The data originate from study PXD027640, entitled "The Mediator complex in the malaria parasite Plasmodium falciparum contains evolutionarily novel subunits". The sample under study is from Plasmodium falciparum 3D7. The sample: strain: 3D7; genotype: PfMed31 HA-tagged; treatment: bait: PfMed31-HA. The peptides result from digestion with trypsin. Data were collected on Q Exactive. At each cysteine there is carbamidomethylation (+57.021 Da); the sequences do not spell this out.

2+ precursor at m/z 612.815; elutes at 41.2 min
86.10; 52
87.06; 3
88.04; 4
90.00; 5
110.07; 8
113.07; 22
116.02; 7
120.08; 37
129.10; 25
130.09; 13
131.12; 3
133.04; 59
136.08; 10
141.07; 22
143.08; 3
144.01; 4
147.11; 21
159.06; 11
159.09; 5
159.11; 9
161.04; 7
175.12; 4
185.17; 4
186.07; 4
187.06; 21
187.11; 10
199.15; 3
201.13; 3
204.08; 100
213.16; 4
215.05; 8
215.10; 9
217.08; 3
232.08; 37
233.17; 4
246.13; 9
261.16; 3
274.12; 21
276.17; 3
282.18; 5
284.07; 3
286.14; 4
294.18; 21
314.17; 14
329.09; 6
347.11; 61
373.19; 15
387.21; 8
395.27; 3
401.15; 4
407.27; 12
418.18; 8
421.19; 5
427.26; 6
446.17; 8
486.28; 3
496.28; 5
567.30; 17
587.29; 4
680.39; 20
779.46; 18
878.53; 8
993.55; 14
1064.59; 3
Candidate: CADVVLCLFK (prob. 90%)
PTMs: only the fixed ones
Calculated mass: 1223.6043 Da
Intensity explained: 78%
Backbone bonds with an ion: 9 of 9
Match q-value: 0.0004
Organism: Plasmodium falciparum
Order taken from the database: none
What each peak is:
147.11,y1
294.18,y2
407.27,y3
567.30,y4
680.39,y5
779.46,y6
878.53,y7
993.55,y8
1064.59,y9
232.08,b2
347.11,b3
446.17,b4
129.10,y1-H2O
130.09,y1-NH3
276.17,y2-H2O
329.09,b3-H2O
133.04,a1
204.08,a2
418.18,a4
185.17,int(VL-CO)
187.11,int(DV-CO)
199.15,int(VV)
213.16,int(VL)
215.10,int(DV)
233.17,int(LF-CO)
246.13,int(LC-CO)
261.16,int(LF)
274.12,int(LC)
286.14,int(ADV)
314.17,int(DVV)
373.19,int(VLC)
387.21,int(LCL)
421.19,int(CLF)
427.26,int(DVVL)
486.28,int(VLCL)
86.10,L/I immonium
88.04,D immonium
120.08,F immonium